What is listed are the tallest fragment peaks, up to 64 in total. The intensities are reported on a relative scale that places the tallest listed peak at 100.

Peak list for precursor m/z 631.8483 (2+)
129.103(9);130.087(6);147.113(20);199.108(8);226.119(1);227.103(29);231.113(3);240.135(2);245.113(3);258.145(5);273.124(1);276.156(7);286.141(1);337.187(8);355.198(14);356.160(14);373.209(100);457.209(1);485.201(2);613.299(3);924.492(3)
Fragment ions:
mz,ion
924.49,y10
226.12,b3 +PGA
First choice: PGAIPAGVAPEAGR (prob. 0.50)
Neutral mass: 1261.682 Da

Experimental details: Organism(s): Moorella thermoacetica ATCC 39073. Recorded for this sample: strain: ATCC 39073. Digestion: trypsin. Fragmentation by HCD; spectra measured on Orbitrap Fusion Lumos.